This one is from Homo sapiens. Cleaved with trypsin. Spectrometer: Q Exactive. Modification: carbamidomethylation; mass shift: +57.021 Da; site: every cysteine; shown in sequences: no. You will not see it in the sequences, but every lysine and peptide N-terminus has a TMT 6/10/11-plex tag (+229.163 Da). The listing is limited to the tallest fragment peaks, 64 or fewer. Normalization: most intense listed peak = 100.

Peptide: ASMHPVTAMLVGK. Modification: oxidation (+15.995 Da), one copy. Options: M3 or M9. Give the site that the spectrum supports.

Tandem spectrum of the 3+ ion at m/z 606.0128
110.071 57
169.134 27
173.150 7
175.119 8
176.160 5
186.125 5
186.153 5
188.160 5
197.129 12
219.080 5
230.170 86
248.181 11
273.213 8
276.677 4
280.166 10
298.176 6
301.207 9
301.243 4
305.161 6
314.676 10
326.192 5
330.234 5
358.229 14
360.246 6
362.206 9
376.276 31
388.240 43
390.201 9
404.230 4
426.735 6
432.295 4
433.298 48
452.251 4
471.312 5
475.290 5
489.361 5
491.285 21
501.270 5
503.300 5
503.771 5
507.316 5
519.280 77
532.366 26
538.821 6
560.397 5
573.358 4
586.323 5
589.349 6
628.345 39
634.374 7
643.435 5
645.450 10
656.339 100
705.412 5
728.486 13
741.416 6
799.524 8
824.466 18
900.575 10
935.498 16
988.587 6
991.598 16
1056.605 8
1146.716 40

The modification is placed on M9, which gives ASMHPVTAM[Oxidation]LVGK. Fits M9, not M3: b6²⁺ at 426.735, b3 at 519.280 and b4 at 656.339.

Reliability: confident
Fragment matches: 110.071 (Imm-H), 169.134 (internal PV-CO), 197.129 (internal PV), 219.080 (internal SM), 230.170 (intact tag), 273.213 (a1), 280.166 (internal PVT-H2O), 298.176 (internal PVT), 301.207 (b1), 360.246 (a2), 376.276 (y1), 388.240 (b2), 426.735 (b6²⁺), 433.298 (y2), 491.285 (a3), 501.270 (b3-H2O), 503.771 (b8-H2O²⁺), 519.280 (b3), 532.366 (y3), 628.345 (a4), 645.450 (y4), 656.339 (b4), 728.486 (y5-CH4SO), 799.524 (y6-CH4SO), 900.575 (y7-CH4SO), 935.498 (b7-H2O)